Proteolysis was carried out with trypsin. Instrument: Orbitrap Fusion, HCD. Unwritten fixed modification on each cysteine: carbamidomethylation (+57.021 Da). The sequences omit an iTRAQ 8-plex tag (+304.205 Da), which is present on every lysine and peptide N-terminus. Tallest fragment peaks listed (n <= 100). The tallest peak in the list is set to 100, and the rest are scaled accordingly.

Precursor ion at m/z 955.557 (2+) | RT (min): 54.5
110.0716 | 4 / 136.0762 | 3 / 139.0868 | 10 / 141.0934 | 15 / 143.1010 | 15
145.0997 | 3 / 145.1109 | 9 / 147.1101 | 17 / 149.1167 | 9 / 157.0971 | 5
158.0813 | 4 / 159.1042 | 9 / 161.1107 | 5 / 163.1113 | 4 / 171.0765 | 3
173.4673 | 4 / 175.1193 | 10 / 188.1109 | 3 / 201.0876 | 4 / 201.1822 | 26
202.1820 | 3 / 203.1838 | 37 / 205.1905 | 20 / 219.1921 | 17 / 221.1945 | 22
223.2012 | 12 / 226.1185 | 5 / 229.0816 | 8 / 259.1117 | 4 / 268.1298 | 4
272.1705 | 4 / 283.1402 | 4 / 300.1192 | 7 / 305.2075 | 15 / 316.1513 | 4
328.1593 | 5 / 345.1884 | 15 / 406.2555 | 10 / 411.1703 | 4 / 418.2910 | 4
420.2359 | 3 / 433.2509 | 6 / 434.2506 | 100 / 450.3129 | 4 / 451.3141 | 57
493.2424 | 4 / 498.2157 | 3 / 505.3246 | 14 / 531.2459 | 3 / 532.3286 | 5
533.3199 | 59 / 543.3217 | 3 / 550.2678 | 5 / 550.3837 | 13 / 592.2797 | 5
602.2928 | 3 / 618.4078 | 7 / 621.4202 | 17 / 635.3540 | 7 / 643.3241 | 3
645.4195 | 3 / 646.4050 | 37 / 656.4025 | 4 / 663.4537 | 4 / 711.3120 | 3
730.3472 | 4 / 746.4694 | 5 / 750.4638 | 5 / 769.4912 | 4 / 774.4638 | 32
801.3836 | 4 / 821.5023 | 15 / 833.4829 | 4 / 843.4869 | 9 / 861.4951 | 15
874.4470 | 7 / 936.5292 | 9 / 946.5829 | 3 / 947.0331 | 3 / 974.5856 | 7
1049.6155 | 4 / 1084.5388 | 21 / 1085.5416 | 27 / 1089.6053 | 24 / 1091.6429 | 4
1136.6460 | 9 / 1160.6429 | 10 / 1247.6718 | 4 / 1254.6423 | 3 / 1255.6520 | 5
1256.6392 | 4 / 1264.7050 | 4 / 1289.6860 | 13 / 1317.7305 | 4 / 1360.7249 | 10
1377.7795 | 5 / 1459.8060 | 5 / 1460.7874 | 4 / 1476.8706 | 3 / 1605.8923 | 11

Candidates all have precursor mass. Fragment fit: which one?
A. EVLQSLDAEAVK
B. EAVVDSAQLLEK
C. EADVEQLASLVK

Best fit: A
b and y ion matches: 22 for A, 4 for B and 6 for C.

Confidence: very high, 99%
Fragment annotation: 451.31 = y1+, 550.38 = y2+, 621.42 = y3+, 750.46 = y4+, 821.50 = y5+, 936.53 = y6+, 1049.62 = y7+, 1136.65 = y8+, 1264.71 = y9+, 1377.78 = y10+, 1476.87 = y11+, 434.25 = b1+, 533.32 = b2+, 646.41 = b3+, 774.46 = b4+, 861.50 = b5+, 974.59 = b6+, 1089.61 = b7+, 1160.64 = b8+, 1289.69 = b9+, 1360.72 = b10+, 1459.81 = b11+, 1247.67 = y9-NH3+, 843.49 = b5-H2O+, 406.26 = a1+, 505.32 = a2+, 618.41 = a3+, 746.47 = a4+, 946.58 = a6+, 947.03 = precursor-NH3++, 201.09 = int AE, 316.15 = int SLD